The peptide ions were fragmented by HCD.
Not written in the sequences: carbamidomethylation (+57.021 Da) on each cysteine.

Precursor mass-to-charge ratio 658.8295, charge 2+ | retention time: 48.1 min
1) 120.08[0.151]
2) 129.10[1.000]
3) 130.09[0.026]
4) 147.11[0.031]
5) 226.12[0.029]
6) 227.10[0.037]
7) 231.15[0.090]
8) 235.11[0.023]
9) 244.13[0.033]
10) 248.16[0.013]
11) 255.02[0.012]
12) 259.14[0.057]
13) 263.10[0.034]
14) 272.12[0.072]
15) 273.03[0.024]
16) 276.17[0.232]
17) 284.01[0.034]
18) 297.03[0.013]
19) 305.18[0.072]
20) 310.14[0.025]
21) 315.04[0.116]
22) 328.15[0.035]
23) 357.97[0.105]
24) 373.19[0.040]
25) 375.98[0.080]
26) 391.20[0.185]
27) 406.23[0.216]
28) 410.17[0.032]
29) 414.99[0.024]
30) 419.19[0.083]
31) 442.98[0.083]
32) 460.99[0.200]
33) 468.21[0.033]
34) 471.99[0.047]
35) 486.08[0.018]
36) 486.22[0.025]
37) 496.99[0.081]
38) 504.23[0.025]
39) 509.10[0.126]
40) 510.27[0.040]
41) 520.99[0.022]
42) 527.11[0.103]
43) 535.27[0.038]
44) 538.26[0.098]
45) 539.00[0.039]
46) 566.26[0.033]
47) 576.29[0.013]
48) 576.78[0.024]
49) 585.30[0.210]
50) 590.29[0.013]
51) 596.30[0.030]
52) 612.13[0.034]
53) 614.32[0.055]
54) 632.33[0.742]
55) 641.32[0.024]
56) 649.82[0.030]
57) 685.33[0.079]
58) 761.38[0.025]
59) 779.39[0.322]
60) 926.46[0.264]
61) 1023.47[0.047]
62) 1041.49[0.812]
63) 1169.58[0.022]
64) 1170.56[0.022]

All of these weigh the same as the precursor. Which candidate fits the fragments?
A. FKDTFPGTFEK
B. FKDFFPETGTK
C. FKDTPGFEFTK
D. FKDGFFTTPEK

Answer: B (FKDFFPETGTK).

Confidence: very high, 99%
Fragment ions:
120.08 → F immonium
129.10 → y1-18
130.09 → y1-17
147.11 → y1
227.10 → internal PE
235.11 → internal DF-28
244.13 → internal KD
248.16 → y2
259.14 → b2-17
263.10 → internal DF
276.17 → b2
305.18 → y3
310.14 → internal PET-18
328.15 → internal PET
373.19 → b3-18
391.20 → b3
406.23 → y4
410.17 → internal DFF
486.22 → internal PETGT
510.27 → a4
535.27 → y5
538.26 → b4
576.29 → y10-18^2
576.78 → y10-17^2
585.30 → y10^2
614.32 → y6-18
632.33 → y6
649.82 → p-18^2
685.33 → b5
761.38 → y7-18
779.39 → y7
926.46 → y8
1023.47 → y9-18
1041.49 → y9
1169.58 → y10